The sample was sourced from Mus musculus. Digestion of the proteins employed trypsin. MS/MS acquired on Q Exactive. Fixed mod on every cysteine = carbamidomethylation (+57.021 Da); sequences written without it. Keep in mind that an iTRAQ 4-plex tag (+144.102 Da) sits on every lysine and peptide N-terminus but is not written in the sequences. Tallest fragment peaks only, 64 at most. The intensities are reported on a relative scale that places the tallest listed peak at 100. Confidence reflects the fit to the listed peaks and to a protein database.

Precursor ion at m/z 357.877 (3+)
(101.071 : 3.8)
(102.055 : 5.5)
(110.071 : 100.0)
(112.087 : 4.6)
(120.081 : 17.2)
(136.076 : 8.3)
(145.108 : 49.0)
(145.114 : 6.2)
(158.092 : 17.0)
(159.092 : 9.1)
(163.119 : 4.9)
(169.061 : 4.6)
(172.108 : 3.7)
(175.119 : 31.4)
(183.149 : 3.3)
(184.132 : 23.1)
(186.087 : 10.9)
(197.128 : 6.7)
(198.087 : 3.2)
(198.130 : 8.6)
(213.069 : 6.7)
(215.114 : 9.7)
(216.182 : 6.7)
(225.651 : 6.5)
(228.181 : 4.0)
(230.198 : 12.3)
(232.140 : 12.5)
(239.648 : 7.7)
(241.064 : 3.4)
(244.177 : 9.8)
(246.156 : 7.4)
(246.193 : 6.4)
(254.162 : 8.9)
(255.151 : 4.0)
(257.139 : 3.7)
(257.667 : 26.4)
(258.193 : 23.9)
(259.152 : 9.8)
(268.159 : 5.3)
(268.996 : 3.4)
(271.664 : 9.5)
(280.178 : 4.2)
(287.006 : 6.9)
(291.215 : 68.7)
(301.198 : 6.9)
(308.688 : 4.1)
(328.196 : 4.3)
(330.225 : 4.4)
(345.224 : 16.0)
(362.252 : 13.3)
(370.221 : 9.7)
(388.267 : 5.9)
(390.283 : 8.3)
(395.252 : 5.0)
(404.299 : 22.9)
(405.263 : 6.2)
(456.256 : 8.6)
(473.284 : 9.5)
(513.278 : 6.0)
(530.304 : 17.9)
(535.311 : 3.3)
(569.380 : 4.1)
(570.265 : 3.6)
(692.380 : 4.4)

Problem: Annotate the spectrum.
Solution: 101.071: imm(Q), 110.071: imm(H), 112.087: imm(R-NH3), 120.081: imm(F), 145.108: cleaved tag, 158.092: y1-NH3+, 175.119: y1+, 186.087: internal-GQ, 215.114: y2-NH3+, 230.198: a1+, 232.140: y2+, 257.139: y5-NH3++, 258.193: b1+, 271.664: b3++, 328.196: y3-NH3+, 345.224: y3+, 405.263: b2+, 456.256: y4-NH3+, 473.284: y4+, 513.278: y5-NH3+, 530.304: y5+

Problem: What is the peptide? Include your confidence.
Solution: IFHGQLGR (prob. 0.99)

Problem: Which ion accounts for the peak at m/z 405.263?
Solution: m/z 405.263 is due to b2+, that is, the first 2 residues (IF), charge 1+.